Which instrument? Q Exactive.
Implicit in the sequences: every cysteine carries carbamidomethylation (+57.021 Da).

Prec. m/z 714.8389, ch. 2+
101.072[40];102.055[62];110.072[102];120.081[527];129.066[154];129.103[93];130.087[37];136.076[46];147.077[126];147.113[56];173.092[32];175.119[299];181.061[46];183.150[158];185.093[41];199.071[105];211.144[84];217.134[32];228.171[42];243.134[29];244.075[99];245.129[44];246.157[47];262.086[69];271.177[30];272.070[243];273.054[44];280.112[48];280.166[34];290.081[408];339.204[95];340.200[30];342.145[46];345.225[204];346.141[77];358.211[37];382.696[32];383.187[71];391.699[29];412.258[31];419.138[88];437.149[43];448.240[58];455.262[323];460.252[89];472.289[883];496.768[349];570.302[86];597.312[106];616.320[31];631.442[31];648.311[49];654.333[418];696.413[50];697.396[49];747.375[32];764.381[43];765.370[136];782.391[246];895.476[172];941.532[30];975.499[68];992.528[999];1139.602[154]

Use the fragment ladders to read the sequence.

The precursor at m/z 714.8389 with charge 2+ has a neutral mass of 1427.663 Da.

y ladder as read from the C-terminus, with water plus a proton (19.018) as the base:
y1 175.119: +156.101 = R
y2 246.157: +71.038 = A
y3 345.225: +99.068 = V
y4 460.252: +115.027 = D
y5 597.312: +137.060 = H
y6 654.333: +57.021 = G
y7 782.391: +128.058 = Q
y8 895.476: +113.085 = L/I
y9 992.528: +97.052 = P
y10 1139.602: +147.074 = F
Beyond the last y ion, up to the whole peptide (MH+): 289.07 = a gap that may be C(+57.02) + E (this step gives no order)

b series, read from the N-terminus, beginning at a proton (1.007):
b2 290.081: +289.074 = a gap that may be C(+57.02) + E (this step gives no order)
b3 437.149: +147.068 = F

So far the sequence reads <289.074>FPLQGHDVAR, with masses in place of the unread parts. L stands for leucine or isoleucine, which have the same mass.

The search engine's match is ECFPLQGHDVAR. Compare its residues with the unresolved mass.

- EC(cam): calculated 289.073, observed 289.074
Calculated mass 1427.662 Da; observed 1427.663 Da.

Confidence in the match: 99%
Marked peaks: 175.119 y1, 246.157 y2, 345.225 y3, 460.252 y4, 597.312 y5, 654.333 y6, 782.391 y7, 391.699 y7^2, 895.476 y8, 448.240 y8^2, 992.528 y9, 496.768 y9^2, 1139.602 y10, 570.302 y10^2, 290.081 b2, 437.149 b3, 764.381 y7-18, 765.370 y7-17, 382.696 y7-18^2, 383.187 y7-17^2, 975.499 y9-17, 272.070 b2-18, 419.138 b3-18, 102.055 a1, 262.086 a2, 183.150 int PL-28, 211.144 int PL, 217.134 int FP-28, 245.129 int FP, 339.204 int PLQ, 358.211 int FPL, 648.311 int PLQGHD, 101.072 Q immonium, 110.072 H immonium, 120.081 F immonium